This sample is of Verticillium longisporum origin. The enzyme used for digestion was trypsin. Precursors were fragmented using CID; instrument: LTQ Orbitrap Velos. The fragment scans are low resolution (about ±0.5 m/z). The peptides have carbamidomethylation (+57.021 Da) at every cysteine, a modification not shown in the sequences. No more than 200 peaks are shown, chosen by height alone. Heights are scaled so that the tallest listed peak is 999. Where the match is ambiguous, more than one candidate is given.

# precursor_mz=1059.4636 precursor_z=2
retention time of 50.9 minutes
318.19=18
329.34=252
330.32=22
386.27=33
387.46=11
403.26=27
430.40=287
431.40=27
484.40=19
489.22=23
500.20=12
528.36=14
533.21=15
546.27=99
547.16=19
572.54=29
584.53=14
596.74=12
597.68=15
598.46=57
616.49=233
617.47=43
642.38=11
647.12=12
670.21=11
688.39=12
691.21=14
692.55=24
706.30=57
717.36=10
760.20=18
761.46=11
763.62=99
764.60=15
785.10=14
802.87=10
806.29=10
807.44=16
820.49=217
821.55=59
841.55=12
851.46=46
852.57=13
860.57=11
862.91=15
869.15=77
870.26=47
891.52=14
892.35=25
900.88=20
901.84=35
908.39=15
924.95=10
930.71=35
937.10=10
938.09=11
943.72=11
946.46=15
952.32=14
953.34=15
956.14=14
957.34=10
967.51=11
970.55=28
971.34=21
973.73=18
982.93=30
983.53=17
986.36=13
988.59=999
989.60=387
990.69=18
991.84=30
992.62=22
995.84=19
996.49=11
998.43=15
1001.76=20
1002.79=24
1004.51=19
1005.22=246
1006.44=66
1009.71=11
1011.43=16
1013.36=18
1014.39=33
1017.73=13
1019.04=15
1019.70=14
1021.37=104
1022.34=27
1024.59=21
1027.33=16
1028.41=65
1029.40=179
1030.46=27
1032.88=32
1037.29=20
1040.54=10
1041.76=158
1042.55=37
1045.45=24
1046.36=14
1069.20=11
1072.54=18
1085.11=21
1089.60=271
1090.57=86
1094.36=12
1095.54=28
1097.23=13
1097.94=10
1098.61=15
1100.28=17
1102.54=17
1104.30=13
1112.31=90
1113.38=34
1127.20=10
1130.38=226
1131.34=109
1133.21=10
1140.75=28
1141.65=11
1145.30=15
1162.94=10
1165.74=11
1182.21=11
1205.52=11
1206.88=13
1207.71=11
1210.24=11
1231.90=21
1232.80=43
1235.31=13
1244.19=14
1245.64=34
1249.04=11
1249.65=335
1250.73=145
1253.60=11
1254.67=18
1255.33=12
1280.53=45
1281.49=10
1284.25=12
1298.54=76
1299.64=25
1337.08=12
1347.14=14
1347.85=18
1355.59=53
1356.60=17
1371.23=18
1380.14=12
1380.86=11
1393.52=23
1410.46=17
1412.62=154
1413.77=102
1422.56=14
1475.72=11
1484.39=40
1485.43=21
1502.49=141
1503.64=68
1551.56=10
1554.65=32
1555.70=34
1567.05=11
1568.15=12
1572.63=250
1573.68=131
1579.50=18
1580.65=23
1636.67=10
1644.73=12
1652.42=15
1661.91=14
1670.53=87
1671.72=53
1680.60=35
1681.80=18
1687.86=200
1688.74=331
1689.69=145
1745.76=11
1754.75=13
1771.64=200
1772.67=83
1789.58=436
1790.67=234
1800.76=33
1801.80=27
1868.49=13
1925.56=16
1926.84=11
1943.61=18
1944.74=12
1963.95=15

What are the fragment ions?
329.34 y3 | 403.26 a4 | 430.40 y4 | 546.27 b5 | 547.16 b5 iso1 | 598.46 y5-H2O | 616.49 y5 | 617.47 y5 iso1 | 706.30 b6 | 763.62 y6 | 764.60 y6 iso1 | 820.49 y7 | 821.55 y7 iso1 | 851.46 b7-H2O | 852.57 b7-H2O iso1 | 970.55 y9-H2O | 988.59 y9 | 989.60 y9 iso1 | 1029.40 b8 | 1030.46 b8 iso1 | 1089.60 y10 | 1090.57 y10 iso1 | 1112.31 b9-H2O | 1113.38 b9-H2O iso1 | 1130.38 b9 | 1131.34 b9 iso1 | 1249.65 y11 | 1250.73 y11 iso1 | 1280.53 b11-H2O | 1281.49 b11-H2O iso1 | 1298.54 b11 | 1299.64 b11 iso1 | 1355.59 b12 | 1356.60 b12 iso1 | 1412.62 y12 | 1413.77 y12 iso1 | 1502.49 b13 | 1503.64 b13 iso1 | 1554.65 y13-H2O | 1555.70 y13-NH3 | 1572.63 y13 | 1573.68 y13 iso1 | 1687.86 y14 | 1688.74 b14 | 1689.69 b14 iso1 | 1771.64 b15-H2O | 1772.67 b15-H2O iso1 | 1789.58 b15 | 1790.67 b15 iso1 | 1800.76 y15 | 1801.80 y15 iso1

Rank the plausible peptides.
GPYLDCYCTPAGFWTPGR (0.99)

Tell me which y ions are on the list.
y3, y4, y5, y6, y7, y9, y10, y11, y12, y13, y14 and y15.

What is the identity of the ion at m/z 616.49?
It is y5 at m/z 616.49: the last 5 residues (WTPGR), charge 1+.